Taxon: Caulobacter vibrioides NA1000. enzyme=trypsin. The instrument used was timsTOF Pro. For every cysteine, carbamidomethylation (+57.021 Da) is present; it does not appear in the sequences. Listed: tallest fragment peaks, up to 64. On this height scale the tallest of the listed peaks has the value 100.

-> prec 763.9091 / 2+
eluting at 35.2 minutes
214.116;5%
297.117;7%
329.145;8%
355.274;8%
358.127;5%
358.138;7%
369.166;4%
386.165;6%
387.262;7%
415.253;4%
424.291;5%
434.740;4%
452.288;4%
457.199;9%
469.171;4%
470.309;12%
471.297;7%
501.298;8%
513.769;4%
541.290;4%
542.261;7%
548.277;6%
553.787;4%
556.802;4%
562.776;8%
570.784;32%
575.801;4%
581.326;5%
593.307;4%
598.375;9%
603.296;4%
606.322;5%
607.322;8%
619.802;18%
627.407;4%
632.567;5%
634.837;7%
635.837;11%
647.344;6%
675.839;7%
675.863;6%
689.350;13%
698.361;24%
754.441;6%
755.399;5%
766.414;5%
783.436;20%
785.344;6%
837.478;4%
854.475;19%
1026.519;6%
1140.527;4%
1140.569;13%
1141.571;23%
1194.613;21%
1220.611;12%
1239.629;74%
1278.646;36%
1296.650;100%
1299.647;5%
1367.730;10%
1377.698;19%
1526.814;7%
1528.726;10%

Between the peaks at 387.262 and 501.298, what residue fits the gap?
Delta = 114.036; match: asparagine (N) (residue mass 114.043).

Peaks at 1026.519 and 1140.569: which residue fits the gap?
A gap of 114.050 fits asparagine (N), residue mass 114.043.

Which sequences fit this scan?
KLLDQGQAGDNVGVL
Reliability: 0.99

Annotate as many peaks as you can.
214.116,int. NV
329.145,int. DNV
355.274,b3
358.138,int. AGDN
386.165,int. GDNV
387.262,y4
452.288,b4-H2O
501.298,y5
513.769,b10++
570.784,b11++
581.326,b5-NH3
689.350,b14-H2O++
698.361,b14++
755.399,p-NH3++
766.414,b7-NH3
783.436,b7
854.475,b8
1026.519,b10
1140.569,b11
1239.629,b12
1278.646,b13-H2O
1296.650,b13
1377.698,b14-H2O
1526.814,p

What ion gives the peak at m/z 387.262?
The annotation at m/z 387.262 is y4, which stands for the last 4 residues (VGVL), charge 1+.

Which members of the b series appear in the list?
b3, b7, b8, b10, b11, b12, b13 and b14.